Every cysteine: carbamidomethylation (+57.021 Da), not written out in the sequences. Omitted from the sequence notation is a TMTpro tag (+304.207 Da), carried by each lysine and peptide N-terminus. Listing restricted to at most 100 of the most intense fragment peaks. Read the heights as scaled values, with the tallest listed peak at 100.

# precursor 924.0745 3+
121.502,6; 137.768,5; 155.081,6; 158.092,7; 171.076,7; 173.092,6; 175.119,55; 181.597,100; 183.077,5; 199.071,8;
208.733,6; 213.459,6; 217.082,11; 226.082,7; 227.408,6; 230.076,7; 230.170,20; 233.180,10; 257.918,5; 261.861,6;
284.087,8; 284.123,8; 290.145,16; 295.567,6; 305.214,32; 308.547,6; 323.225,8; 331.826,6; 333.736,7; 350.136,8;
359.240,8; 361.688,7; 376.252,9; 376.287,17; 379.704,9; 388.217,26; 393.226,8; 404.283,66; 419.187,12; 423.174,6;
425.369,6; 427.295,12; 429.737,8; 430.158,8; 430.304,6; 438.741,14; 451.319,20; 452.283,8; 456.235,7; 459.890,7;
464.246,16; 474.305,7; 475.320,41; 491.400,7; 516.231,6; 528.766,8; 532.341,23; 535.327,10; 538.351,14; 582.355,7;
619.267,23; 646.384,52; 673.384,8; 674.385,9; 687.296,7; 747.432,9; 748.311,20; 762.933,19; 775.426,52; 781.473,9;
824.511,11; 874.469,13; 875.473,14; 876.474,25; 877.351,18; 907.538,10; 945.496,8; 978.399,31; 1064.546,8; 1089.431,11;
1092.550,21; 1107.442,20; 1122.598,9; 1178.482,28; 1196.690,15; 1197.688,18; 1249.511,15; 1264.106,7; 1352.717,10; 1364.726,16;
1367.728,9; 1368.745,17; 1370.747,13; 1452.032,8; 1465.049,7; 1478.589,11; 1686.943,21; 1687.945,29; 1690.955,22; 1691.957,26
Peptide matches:
1) VAGNETSEAENDAAETEEAEEDR [confident]
PTMs: only the fixed ones; Chemical formula: C103[13C]7H173N29[15N]2O52; Precursor error: -0.2 ppm; Explained intensity: 42%; Cleavages seen: 18 of 22; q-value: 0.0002; Neutral mass: 2769.202 Da; Order taken from the database: S7-E8, A9-E10, N11-D12, A19-E20
Ions assigned:
175.119: y1
290.145: y2
419.187: y3
619.267: y5
748.311: y6
877.351: y7
978.399: y8
1107.442: y9
1178.482: y10
1249.511: y11
1478.589: y13
404.283: b1
475.320: b2
532.341: b3
646.384: b4
775.426: b5
876.474: b6
1092.550: b8
158.092: y1-NH3
1089.431: y9-H2O
945.496: b7-H2O
376.287: a1
747.432: a5
430.158: int(AEND)
305.214: whole tag

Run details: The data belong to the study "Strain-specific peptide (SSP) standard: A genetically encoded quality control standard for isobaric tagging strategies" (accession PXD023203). Organism: Mus musculus. Recorded for this sample: material: liver; mixed channels: liver from 8 mouse strains (129S1/SvImJ, A/J, C57BL/6J, CAST/EiJ, NOD/ShiLtJ, NZO/HlLtJ, PWK/PhJ, WSB/EiJ). The proteins had been digested by trypsin. Instrument: Orbitrap Eclipse, HCD.